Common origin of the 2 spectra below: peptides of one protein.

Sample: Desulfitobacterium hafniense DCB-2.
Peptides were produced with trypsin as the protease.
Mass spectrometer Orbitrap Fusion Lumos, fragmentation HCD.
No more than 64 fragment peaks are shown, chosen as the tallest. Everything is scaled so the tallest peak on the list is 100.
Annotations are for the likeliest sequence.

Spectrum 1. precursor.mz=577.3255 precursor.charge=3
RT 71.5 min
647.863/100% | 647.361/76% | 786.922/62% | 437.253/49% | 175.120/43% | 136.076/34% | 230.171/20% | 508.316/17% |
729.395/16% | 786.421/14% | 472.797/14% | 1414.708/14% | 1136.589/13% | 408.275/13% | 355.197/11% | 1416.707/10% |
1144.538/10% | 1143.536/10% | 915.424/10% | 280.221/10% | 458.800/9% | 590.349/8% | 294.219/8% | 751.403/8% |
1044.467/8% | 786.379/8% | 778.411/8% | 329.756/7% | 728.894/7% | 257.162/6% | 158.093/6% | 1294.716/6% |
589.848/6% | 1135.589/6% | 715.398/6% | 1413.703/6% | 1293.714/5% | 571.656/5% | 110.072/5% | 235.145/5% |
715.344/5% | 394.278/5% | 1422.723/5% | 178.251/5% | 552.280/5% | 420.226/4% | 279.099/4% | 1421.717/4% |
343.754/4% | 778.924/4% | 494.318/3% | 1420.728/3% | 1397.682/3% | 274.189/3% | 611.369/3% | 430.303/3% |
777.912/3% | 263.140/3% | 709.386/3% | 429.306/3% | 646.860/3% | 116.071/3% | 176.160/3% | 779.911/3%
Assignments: 175.12 = y1, 274.19 = y2, 437.25 = y3, 552.28 = y4, 715.34 = y5, 786.38 = y6, 915.42 = y7, 1044.47 = y8, 1143.54 = y9, 294.22 = b1++, 343.75 = b2++, 408.28 = b3++, 472.80 = b4++, 508.32 = b5++, 589.85 = b6++, 1293.71 = b7, 647.36 = b7++, 728.89 = b8++, 158.09 = y1-NH3, 257.16 = y2-NH3, 420.23 = y3-NH3, 235.15 = YV-CO internal, 263.14 = YV internal, 279.10 = YN[Deamidated] internal, 136.08 = Imm-Y, 230.17 = cleaved tag, 590.35 = b6++ isotope, 647.86 = b7++ isotope, 1144.54 = y9 isotope, 1294.72 = b7 isotope
Putative peptide: [TMT6plex]-K[TMT6plex]VEEAYN[Deamidated]YVR 99%

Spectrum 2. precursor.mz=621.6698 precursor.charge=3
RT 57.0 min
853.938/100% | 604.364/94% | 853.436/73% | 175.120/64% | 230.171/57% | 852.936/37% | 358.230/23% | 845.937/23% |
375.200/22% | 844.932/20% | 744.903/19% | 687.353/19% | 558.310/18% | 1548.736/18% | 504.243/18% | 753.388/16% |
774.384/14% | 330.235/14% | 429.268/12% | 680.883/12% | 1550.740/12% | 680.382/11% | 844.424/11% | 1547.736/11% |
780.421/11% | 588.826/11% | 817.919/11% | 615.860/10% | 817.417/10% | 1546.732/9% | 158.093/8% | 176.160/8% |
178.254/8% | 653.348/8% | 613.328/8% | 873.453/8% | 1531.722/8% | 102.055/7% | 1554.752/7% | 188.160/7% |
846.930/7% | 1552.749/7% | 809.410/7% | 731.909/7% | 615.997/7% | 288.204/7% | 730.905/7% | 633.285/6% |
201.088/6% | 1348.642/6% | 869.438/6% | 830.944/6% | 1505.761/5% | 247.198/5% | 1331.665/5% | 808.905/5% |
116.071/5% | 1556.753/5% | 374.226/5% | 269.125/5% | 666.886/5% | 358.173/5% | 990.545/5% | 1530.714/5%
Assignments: 175.12 = y1, 375.20 = y3, 504.24 = y4, 633.29 = y5, 990.55 = y6, 588.83 = y8++, 653.35 = y9++, 1505.76 = y11, 753.39 = y11++, 358.23 = b1, 429.27 = b2, 558.31 = b3, 687.35 = b4, 774.38 = b5, 873.45 = b6, 615.86 = b7++, 680.38 = b8++, 744.90 = b9++, 780.42 = b10++, 158.09 = y1-NH3, 358.17 = y3-NH3, 330.24 = a1, 616.00 = prec-NH3+++, 102.06 = Imm-E, 230.17 = cleaved tag, 680.88 = b8++ isotope
Putative peptide: [TMT6plex]-QAQ[Deamidated]ESVK[TMT6plex]EEAER 99%

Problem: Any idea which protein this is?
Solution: Small ribosomal subunit protein uS2 (rpsB, B8FRG5).

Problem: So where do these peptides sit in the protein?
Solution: KVEEAYNYVR (49-58), QAQESVKEEAER (75-86).

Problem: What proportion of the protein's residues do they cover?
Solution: In residues: 22 of 244, or 9%.